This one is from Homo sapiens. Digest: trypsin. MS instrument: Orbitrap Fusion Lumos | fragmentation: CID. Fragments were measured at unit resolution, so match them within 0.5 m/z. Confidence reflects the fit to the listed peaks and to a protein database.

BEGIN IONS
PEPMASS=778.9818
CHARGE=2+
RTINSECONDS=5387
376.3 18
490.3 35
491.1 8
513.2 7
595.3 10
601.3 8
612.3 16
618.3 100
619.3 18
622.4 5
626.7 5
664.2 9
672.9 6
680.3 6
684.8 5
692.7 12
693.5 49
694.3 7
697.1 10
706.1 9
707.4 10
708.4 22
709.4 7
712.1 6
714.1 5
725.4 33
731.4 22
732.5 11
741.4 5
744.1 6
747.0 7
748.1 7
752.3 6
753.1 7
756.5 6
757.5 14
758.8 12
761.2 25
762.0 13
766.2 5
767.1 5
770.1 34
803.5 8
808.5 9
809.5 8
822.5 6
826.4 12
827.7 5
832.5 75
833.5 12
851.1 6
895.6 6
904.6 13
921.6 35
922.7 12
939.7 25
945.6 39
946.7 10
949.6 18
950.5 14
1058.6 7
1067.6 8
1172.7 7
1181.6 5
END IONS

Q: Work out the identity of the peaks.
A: 376.3 is y1 +K(+229.16); 490.3 is y2 +N; 618.3 is y3 +Q; 731.4 is y4 +I; 832.5 is y5 +T; 945.6 is y6 +I; 1058.6 is y7 +L; 1172.7 is y8 +N; 622.4 is y9²⁺ +A; 672.9 is y10²⁺ +T; 612.3 is b6; 725.4 is b7 +I; 826.4 is b8 +T; 939.7 is b9 +I; 1067.6 is b10 +Q; 1181.6 is b11 +N; 601.3 is y3-NH3; 595.3 is b6-NH3; 707.4 is b7-H2O; 708.4 is b7-NH3; 808.5 is b8-H2O; 921.6 is b9-H2O; 770.1 is parent-H2O²⁺; 491.1 is y2 iso1; 619.3 is y3 iso1; 709.4 is b7-NH3 iso1; 732.5 is y4 iso1; 833.5 is y5 iso1; 922.7 is b9-H2O iso1; 946.7 is y6 iso1

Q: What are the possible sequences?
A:
1. LVTANLITIQNK(+229.16): 0.99